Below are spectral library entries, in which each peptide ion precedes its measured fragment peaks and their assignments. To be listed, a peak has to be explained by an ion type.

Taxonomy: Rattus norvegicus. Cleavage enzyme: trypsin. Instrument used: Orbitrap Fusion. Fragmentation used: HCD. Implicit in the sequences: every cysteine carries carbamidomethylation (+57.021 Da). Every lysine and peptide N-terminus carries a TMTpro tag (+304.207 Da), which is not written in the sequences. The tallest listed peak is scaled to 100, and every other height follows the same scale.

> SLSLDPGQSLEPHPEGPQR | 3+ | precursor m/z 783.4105
[155.081 5] = PG internal
[173.128 5] = LS-CO internal
[175.119 20] = y1
[201.123 5] = LS internal
[207.124 12] = PH-CO internal
[213.087 2] = DP internal
[229.118 4] = LD internal
[235.119 26] = PH internal
[283.140 24] = PGQ internal
[305.214 11] = whole tag
[316.151 3] = SLD internal
[342.177 5] = y6²⁺
[364.162 2] = EPH internal
[370.172 11] = PGQS internal
[392.247 13] = b1
[400.231 2] = y3
[401.702 3] = y7-H2O²⁺
[410.707 7] = y7²⁺
[440.225 4] = y4-NH3
[457.252 31] = y4
[459.233 5] = y8²⁺
[477.336 3] = a2
[505.331 10] = b2
[514.750 3] = y9-H2O²⁺
[564.367 3] = a3
[574.352 7] = b3-H2O
[586.294 4] = y5
[592.363 18] = b3
[612.298 3] = PGQSLE internal
[665.337 2] = y6-H2O
[666.320 10] = y6-NH3
[677.452 3] = a4
[683.347 78] = y6
[687.436 3] = b4-H2O
[705.447 11] = b4
[764.879 7] = y14²⁺
[802.463 4] = b5-H2O
[820.404 8] = y7
[820.474 100] = b5
[900.431 4] = y8-NH3
[917.458 69] = y8
[974.548 5] = b7
[1028.490 4] = y9-H2O
[1046.501 10] = y9
[1102.606 2] = b8
[1159.585 6] = y10
[1171.625 4] = b9-H2O
[1189.639 3] = b9
[1246.618 11] = y11
[1528.749 6] = y14
Probability: 99%